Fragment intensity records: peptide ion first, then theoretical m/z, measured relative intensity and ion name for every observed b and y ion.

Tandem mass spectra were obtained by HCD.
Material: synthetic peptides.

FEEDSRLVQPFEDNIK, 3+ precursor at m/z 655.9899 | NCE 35
862.430 (I=1000) y7;
277.118 (I=896) b2;
147.113 (I=721) y1;
845.426 (I=692) y14²⁺;
723.391 (I=587) y12²⁺;
765.378 (I=343) y6;
374.240 (I=323) y3;
618.309 (I=298) y5;
489.267 (I=296) y4;
976.473 (I=277) b8;
431.719 (I=241) y7²⁺;
260.197 (I=237) y2;
877.405 (I=219) b7;
909.947 (I=219) y15²⁺;
780.904 (I=196) y13²⁺;
1104.532 (I=174) b9;
764.321 (I=155) b6;
601.296 (I=153) b10²⁺;
382.664 (I=119) b6²⁺;
601.824 (I=90) y10²⁺;
1201.585 (I=89) b10;
439.206 (I=85) b7²⁺

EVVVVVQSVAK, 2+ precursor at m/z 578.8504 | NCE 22
730.446 (I=1000) y7;
229.118 (I=886) b2;
631.377 (I=796) y6;
829.514 (I=677) y8;
328.187 (I=498) b3;
532.309 (I=354) y5;
928.583 (I=334) y9;
147.113 (I=327) y1;
427.255 (I=285) b4;
415.261 (I=173) y8²⁺;
404.250 (I=150) y4;
218.150 (I=98) y2

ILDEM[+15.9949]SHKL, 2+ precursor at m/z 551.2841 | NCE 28
875.393 (I=1000) y7;
494.742 (I=520) y8²⁺;
988.477 (I=357) y8;
227.175 (I=258) b2;
438.200 (I=143) y7²⁺;
485.737 (I=121) b8²⁺;
760.366 (I=104) y6;
260.197 (I=97) y2;
631.323 (I=69) y5;
342.202 (I=64) b3;
397.256 (I=38) y3;
380.687 (I=34) y6²⁺;
484.288 (I=33) y4;
132.102 (I=20) y1

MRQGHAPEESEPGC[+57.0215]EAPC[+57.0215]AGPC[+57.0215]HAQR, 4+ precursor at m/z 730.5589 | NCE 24
834.345 (I=1000) y15²⁺;
626.772 (I=976) b11²⁺;
556.566 (I=470) y15³⁺;
577.253 (I=461) y10²⁺;
835.343 (I=394) y23³⁺;
681.325 (I=384) b6;
746.970 (I=340) y20³⁺;
883.865 (I=295) b16²⁺;
341.166 (I=193) b6²⁺;
1153.499 (I=191) y10;
1252.537 (I=190) b11;
518.735 (I=170) b9²⁺;
1119.952 (I=148) y20²⁺;
562.251 (I=117) b10²⁺;
848.346 (I=108) b15²⁺;
770.649 (I=99) y21³⁺;
610.288 (I=98) b5;
825.378 (I=94) y7;
413.193 (I=93) y7²⁺;
703.810 (I=78) b13²⁺;
942.383 (I=77) y17²⁺;
389.693 (I=76) b7²⁺;
1006.904 (I=69) y18²⁺;
783.825 (I=62) b14²⁺;
384.682 (I=55) y6²⁺

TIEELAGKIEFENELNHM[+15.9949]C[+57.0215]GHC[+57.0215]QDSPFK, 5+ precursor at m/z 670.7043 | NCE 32
215.139 (I=1000) b2;
478.266 (I=417) y4;
147.113 (I=257) y1;
391.234 (I=221) y3;
881.382 (I=151) y7;
760.297 (I=133) y12²⁺;
898.390 (I=99) y22³⁺;
294.181 (I=95) y2;
344.182 (I=93) b3;
817.319 (I=88) y13²⁺;
721.352 (I=84) y6;
995.404 (I=83) y16²⁺;
873.861 (I=79) y14²⁺;
922.069 (I=76) y23³⁺;
473.224 (I=66) b4;
593.293 (I=62) y5;
1197.980 (I=61) y19²⁺;
959.763 (I=56) y24³⁺;
755.975 (I=51) y18³⁺;
938.382 (I=46) y15²⁺;
441.195 (I=45) y7²⁺;
509.724 (I=41) y8²⁺;
1133.459 (I=40) y18²⁺;
798.989 (I=39) y19³⁺;
1235.493 (I=37) y10;
1059.925 (I=33) y17²⁺;
1019.444 (I=31) b26³⁺;
1254.522 (I=31) y20²⁺;
663.938 (I=29) y16³⁺;
618.250 (I=29) y10²⁺;
877.054 (I=29) b22³⁺;
507.201 (I=25) y12³⁺;
582.910 (I=24) y14³⁺;
1382.529 (I=21) y11;
836.684 (I=19) y20³⁺;
545.215 (I=17) y13³⁺;
657.345 (I=16) b6;
625.924 (I=15) y15³⁺

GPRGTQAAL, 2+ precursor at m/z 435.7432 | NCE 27
668.347 (I=1000) b7;
739.385 (I=678) b8;
132.102 (I=421) y1;
334.677 (I=395) b7²⁺;
203.139 (I=369) y2;
597.310 (I=305) b6;
370.196 (I=114) b8²⁺;
299.159 (I=83) b6²⁺;
469.252 (I=28) b5;
274.176 (I=24) y3;
311.183 (I=23) b3;
155.081 (I=11) b2

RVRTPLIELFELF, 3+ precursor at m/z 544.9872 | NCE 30
677.896 (I=1000) b11²⁺;
166.086 (I=300) y1;
613.374 (I=195) b10²⁺;
734.438 (I=189) b12²⁺;
539.840 (I=152) b9²⁺;
279.170 (I=83) y2;
483.298 (I=64) b8²⁺;
418.777 (I=8) b7²⁺;
1354.784 (I=3) b11;
412.278 (I=3) b3;
362.235 (I=2) b6²⁺;
1078.673 (I=2) b9;
965.589 (I=1) b8;
836.547 (I=1) b7